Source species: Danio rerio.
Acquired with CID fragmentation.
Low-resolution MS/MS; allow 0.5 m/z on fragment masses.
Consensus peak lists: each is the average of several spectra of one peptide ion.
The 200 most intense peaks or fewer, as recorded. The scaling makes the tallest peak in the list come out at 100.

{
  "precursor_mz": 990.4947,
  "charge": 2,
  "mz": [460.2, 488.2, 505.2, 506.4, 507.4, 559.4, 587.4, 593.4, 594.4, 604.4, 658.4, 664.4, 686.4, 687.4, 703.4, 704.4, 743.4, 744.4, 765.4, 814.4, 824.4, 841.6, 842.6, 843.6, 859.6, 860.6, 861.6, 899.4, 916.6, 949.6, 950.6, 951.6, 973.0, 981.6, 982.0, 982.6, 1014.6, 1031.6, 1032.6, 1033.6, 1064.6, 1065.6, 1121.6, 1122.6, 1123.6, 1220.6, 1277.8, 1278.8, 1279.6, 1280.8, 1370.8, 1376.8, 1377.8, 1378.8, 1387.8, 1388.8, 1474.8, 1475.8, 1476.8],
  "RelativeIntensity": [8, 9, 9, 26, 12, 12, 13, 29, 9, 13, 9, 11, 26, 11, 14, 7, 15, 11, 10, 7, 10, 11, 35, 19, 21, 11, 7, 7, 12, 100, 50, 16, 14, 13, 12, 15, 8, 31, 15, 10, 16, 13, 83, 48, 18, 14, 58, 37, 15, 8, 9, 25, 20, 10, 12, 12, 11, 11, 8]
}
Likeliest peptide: VYGANVVGVGDPSTASPSFR
Match probability: 99%
Modified residues: none | Intensity explained: 83% | Cleavages seen: 11 of 19
Ions assigned: 505.2: b5 | 506.4: y4 | 507.4: y4+i | 587.4: b6-NH3 | 593.4: y5 | 594.4: y5+i | 604.4: b6 | 664.4: y6 | 686.4: b7-NH3 | 687.4: b7-NH3+i | 703.4: b7 | 704.4: b7+i | 743.4: b8-NH3 | 765.4: y7 | 841.6: b9-H2O | 842.6: b9-NH3 | 843.6: b9-NH3+i | 859.6: b9 | 860.6: b9+i | 899.4: b10-NH3 | 916.6: b10 | 949.6: y9 | 950.6: y9+i | 981.6: precursor-H2O^2 | 1014.6: b11-NH3 | 1031.6: b11 | 1032.6: b11+i | 1064.6: y10 | 1065.6: y10+i | 1121.6: y11 | 1122.6: y11+i | 1220.6: y12 | 1277.8: y13 | 1278.8: y13+i | 1370.8: b15-NH3 | 1376.8: y14 | 1377.8: y14+i | 1387.8: b15 | 1388.8: b15+i | 1474.8: b16 | 1475.8: y15 | 1476.8: y15+i